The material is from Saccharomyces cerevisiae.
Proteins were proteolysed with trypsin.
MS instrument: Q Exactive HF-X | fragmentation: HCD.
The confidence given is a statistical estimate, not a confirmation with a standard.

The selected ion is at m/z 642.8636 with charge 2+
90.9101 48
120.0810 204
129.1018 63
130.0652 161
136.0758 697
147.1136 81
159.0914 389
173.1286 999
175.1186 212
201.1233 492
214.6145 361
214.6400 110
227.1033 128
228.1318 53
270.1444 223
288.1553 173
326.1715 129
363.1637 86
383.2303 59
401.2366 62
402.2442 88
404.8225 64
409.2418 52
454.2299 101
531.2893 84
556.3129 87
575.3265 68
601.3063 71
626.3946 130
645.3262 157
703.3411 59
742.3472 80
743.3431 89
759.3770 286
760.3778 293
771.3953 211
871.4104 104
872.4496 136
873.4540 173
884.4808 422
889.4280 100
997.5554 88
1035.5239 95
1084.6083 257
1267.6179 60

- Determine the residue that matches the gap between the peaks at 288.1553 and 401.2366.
  A residue mass of 113.0841, that of leucine or isoleucine (L/I), matches the observed gap of 113.0813.

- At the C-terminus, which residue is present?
  It is lysine (K).

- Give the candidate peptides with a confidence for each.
  SISLLSQFVYK
Posterior probability: 99%

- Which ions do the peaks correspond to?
  - 120.0810: imm(F)
- 129.1018: y1-H2O
- 136.0758: imm(Y)
- 147.1136: y1
- 173.1286: a2
- 201.1233: b2
- 270.1444: b3-H2O
- 288.1553: b3
- 363.1637: internal SQF
- 383.2303: b4-H2O
- 401.2366: b4
- 409.2418: y3
- 556.3129: y4
- 771.3953: y6
- 884.4808: y7
- 997.5554: y8
- 1084.6083: y9

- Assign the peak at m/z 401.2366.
  The ion at m/z 401.2366 is b4, corresponding to the first 4 residues (SISL), charge 1+.